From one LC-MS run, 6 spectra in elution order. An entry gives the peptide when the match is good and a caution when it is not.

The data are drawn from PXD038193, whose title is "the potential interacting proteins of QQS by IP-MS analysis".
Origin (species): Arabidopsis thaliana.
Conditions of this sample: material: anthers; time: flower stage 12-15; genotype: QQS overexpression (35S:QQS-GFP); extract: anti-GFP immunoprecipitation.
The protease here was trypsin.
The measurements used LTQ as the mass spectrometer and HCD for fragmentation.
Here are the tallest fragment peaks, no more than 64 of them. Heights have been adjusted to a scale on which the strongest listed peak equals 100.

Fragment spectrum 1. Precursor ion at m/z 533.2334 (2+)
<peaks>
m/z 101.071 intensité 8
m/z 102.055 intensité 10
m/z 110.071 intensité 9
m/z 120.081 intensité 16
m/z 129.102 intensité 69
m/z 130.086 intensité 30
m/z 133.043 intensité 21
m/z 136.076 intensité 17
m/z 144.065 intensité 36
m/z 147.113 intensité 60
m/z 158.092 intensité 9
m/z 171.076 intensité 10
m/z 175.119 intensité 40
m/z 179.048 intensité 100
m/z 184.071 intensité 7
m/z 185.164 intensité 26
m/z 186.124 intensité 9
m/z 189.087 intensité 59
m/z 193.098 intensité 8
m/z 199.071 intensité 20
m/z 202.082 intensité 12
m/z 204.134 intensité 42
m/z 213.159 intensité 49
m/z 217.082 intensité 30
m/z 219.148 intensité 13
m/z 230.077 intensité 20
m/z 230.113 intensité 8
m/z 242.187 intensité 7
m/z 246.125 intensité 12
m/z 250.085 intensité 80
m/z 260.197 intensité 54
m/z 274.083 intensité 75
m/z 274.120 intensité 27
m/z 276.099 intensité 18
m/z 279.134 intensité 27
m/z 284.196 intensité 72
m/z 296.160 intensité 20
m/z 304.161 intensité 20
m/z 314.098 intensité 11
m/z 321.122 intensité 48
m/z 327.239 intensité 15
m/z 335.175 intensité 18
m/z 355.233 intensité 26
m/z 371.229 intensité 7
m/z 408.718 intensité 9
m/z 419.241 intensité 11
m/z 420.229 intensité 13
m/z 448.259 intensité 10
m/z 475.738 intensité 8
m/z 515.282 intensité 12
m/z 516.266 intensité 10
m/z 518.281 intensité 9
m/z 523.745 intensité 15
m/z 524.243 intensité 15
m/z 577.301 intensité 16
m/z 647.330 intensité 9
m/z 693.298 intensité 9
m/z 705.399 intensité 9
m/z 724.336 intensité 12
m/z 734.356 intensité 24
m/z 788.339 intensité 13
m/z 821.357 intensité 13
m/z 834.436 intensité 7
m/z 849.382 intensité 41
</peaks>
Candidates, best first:
#1 DTDSEEELK	0.99
Fragment matches: 147.113 [y1] | 260.197 [y2] | 518.281 [y4] | 647.330 [y5] | 734.356 [y6] | 849.382 [y7] | 217.082 [b2] | 129.102 [y1-H2O] | 130.086 [y1-NH3] | 242.187 [y2-H2O] | 371.229 [y3-H2O] | 199.071 [b2-H2O] | 314.098 [b3-H2O] | 189.087 [a2] | 102.055 [immonium E]

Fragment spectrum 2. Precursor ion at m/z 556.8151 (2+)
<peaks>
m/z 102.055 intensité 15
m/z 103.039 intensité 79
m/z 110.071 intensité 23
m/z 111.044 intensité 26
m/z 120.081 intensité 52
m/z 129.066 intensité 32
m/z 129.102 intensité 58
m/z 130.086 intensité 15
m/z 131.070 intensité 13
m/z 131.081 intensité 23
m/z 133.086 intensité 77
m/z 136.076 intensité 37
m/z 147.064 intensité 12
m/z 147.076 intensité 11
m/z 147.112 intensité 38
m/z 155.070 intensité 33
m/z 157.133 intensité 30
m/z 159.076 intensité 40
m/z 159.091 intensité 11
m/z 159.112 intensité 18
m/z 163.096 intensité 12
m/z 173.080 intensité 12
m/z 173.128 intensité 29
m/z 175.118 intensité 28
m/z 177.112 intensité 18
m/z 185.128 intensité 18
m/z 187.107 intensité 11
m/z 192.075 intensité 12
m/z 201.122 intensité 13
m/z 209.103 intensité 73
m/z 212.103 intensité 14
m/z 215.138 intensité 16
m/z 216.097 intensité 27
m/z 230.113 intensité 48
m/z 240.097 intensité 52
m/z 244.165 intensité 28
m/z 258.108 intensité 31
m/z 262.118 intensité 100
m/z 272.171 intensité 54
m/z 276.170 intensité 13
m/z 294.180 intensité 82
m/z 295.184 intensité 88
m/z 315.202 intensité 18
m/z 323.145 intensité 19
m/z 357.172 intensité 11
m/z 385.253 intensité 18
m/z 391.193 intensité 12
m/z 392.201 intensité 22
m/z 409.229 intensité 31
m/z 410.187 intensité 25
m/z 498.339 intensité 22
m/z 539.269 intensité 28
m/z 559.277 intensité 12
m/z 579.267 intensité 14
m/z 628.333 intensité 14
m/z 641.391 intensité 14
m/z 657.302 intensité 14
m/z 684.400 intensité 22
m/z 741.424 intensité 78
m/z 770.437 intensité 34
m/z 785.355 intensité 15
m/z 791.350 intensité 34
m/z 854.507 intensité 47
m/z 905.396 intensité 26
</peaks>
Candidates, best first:
#1 SAAIEAALAAPK	0.90
Fragment matches: 147.112 [y1] | 244.165 [y2] | 315.202 [y3] | 641.391 [y7] | 770.437 [y8] | 159.076 [b2] | 230.113 [b3] | 129.102 [y1-H2O] | 130.086 [y1-NH3] | 212.103 [b3-H2O] | 131.081 [a2] | 102.055 [immonium E]
Probable second peptide in the scan: EQLGGEIIPR/2 at m/z 556.31, with 175.118 [y1] | 258.108 [b2] | 272.171 [y2] | 385.253 [y3] | 498.339 [y4] | 684.400 [y6] | 741.424 [y7] | 854.507 [y8]

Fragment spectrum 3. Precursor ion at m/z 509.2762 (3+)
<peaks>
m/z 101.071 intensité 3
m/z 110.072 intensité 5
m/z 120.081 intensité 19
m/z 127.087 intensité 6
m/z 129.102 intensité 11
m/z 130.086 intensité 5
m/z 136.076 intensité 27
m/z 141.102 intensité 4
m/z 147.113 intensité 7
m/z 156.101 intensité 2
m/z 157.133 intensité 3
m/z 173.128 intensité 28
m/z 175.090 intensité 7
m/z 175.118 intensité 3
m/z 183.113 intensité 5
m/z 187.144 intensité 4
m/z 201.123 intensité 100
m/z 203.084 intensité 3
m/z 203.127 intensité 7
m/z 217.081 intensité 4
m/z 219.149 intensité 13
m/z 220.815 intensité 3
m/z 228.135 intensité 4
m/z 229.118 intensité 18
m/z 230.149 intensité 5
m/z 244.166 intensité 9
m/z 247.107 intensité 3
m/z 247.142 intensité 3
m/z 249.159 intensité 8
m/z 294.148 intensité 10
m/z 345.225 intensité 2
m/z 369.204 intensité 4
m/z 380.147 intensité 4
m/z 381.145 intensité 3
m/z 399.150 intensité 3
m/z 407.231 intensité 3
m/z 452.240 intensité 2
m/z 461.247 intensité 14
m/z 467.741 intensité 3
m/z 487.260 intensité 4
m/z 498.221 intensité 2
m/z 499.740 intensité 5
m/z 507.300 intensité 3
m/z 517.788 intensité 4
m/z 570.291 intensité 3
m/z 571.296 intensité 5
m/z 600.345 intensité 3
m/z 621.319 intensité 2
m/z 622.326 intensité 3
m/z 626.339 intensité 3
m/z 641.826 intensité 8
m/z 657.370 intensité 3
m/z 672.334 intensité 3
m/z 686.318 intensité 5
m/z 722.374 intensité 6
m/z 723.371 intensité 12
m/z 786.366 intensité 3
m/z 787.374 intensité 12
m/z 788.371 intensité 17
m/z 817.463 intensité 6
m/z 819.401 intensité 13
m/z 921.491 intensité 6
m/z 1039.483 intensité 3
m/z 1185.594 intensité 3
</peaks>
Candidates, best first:
#1 GGIYTLPSHLSPGAR	0.99
Fragment matches: 175.118 [y1] | 487.260 [y5] | 600.345 [y6] | 369.204 [y7++] | 921.491 [y9] | 461.247 [y9++] | 517.788 [y10++] | 228.135 [b3] | 452.240 [y9-H2O++] | 110.072 [immonium H] | 136.076 [immonium Y]

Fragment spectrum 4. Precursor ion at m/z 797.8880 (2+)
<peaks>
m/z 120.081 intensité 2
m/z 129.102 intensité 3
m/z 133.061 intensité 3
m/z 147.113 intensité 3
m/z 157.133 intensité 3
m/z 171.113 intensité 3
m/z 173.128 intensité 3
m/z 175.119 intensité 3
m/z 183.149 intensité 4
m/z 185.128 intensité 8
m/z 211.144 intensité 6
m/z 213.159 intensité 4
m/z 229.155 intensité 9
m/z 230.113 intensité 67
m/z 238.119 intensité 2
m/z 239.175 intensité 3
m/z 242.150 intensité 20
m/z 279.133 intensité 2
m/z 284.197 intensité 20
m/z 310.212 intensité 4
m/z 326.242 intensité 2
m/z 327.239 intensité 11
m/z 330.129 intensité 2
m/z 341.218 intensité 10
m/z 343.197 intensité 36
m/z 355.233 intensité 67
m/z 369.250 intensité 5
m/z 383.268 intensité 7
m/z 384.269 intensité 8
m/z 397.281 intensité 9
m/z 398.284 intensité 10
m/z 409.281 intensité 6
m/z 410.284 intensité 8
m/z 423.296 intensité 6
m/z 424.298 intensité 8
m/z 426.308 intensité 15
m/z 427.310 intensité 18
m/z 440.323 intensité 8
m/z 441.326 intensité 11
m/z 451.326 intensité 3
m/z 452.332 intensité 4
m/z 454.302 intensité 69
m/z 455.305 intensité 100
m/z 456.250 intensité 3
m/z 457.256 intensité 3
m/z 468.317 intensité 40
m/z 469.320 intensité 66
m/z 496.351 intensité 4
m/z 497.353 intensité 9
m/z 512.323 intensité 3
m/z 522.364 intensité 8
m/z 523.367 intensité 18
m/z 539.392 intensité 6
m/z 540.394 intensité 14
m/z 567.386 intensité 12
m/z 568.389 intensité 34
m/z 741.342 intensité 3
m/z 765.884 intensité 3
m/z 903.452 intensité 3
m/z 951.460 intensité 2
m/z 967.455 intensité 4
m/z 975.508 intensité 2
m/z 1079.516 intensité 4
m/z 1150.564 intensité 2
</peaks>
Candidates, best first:
#1 LPSAC[Carbamidomethyl]VGDMVM[Oxidation]ATVK	0.50
#2 LPSAC[Carbamidomethyl]VGDM[Oxidation]VMATVK	0.40
The peaks do not settle the modification site.
Fragment matches under the best match: 147.113 [y1] | 967.455 [y9] | 741.342 [y14++] | 211.144 [b2] | 129.102 [y1-H2O] | 229.155 [y2-NH3] | 183.149 [a2] | 765.884 [p-CH4SO++]

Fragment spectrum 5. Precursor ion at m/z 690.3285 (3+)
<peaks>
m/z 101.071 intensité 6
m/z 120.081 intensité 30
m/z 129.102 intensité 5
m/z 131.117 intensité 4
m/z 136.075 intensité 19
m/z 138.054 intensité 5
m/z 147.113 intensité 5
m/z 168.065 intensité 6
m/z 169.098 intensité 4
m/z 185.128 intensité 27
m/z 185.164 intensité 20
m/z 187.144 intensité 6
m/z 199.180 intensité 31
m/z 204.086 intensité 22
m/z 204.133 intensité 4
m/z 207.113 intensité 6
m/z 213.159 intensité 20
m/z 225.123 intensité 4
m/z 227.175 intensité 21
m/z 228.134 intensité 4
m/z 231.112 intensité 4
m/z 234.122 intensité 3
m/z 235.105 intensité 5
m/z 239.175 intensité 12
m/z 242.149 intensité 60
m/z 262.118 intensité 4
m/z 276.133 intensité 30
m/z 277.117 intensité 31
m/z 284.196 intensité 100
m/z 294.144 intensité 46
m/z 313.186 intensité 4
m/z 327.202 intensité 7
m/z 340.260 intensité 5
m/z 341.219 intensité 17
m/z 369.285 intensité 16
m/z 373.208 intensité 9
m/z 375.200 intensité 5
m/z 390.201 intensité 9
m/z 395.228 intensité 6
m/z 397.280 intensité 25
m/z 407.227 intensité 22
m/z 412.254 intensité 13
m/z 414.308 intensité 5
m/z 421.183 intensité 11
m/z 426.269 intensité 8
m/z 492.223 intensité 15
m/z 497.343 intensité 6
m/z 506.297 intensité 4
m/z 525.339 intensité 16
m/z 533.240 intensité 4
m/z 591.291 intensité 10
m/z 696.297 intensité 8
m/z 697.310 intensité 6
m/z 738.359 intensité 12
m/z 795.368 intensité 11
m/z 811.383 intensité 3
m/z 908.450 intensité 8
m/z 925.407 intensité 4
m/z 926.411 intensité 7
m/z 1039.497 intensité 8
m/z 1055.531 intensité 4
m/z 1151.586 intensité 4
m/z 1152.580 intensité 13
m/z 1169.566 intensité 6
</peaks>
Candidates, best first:
#1 EGENPAVFTGDTLFVAGC[Carbamidomethyl]GK	0.90
Fragment matches: 147.113 [y1] | 204.133 [y2] | 421.183 [y4] | 492.223 [y5] | 591.291 [y6] | 738.359 [y7] | 697.310 [b7] | 129.102 [y1-H2O] | 120.081 [immonium F]

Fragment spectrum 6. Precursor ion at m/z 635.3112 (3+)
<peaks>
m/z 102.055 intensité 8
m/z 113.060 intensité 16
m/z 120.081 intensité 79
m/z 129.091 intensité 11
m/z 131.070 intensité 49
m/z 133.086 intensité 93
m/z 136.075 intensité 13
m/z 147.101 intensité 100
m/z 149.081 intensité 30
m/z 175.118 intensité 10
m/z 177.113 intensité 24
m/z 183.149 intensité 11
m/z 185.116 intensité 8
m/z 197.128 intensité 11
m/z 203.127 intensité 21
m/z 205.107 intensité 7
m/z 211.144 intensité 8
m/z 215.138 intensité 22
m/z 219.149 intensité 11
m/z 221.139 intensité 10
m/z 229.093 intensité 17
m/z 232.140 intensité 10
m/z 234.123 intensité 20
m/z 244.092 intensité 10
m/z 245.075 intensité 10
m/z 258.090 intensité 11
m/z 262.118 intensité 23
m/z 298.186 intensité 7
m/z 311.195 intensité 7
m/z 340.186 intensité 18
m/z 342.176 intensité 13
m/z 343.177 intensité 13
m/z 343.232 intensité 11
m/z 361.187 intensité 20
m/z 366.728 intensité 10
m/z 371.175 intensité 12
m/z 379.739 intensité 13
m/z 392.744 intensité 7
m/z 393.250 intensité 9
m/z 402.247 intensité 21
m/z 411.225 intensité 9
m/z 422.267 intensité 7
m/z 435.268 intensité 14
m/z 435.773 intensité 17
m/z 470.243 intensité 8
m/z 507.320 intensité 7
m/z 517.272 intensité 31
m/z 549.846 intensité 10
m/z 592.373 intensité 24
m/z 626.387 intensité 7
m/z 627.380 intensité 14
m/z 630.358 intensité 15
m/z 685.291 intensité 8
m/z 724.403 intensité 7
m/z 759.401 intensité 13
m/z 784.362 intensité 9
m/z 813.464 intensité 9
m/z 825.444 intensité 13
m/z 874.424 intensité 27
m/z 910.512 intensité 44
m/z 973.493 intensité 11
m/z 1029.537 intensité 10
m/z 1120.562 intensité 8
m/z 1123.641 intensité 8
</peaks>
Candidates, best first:
#1 ENAPC[Carbamidomethyl]IVFVDEIDAVGR	0.99
Fragment matches: 175.118 [y1] | 232.140 [y2] | 402.247 [y4] | 517.272 [y5] | 630.358 [y6] | 759.401 [y7] | 874.424 [y8] | 973.493 [y9] | 1120.562 [y10] | 244.092 [b2] | 685.291 [b6] | 784.362 [b7] | 102.055 [a1] | 371.175 [int. PC[Carbamidomethyl]I] | 470.243 [int. PC[Carbamidomethyl]IV] | 120.081 [immonium F]